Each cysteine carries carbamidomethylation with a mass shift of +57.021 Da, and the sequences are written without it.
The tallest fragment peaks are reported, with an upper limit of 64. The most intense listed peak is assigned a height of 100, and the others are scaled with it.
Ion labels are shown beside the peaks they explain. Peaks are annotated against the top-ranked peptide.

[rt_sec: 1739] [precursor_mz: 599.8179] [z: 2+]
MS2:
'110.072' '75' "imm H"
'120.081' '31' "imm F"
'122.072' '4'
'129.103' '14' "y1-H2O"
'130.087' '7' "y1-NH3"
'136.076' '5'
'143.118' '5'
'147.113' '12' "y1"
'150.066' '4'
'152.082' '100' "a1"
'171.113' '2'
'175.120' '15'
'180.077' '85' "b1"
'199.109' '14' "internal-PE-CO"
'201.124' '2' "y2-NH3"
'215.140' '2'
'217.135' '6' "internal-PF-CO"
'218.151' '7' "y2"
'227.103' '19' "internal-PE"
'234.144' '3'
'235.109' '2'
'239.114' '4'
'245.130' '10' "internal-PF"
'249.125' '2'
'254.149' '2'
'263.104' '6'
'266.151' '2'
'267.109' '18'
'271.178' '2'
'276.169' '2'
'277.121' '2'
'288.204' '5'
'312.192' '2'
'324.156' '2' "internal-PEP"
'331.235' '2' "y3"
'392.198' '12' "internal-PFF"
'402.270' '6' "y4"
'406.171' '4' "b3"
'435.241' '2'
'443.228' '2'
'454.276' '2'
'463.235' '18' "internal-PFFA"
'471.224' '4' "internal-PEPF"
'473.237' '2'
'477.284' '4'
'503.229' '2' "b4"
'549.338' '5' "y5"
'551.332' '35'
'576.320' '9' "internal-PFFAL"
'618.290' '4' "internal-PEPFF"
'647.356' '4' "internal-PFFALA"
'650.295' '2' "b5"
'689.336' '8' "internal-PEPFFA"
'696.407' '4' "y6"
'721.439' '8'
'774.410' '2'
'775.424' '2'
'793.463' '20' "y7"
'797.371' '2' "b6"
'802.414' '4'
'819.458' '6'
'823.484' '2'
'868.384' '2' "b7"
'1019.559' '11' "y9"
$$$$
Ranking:
- [Acetyl]-HPEPFFALAK [secure]
Mods: acetylation on the N-terminus
Calculated mass: 1197.6182 Da
Error: +2.5 ppm
Cleavages seen: 8 of 9
Organism: Homo sapiens
Stretches of unproven order: P2-E3

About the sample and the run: Organism of origin: Homo sapiens. Sample conditions: run type: fraction series; material: post-mortem brain tissue; clinical group: dementia; fraction: ERLIC fraction 04. Cleavage enzyme: trypsin. Fragmentation type: HCD.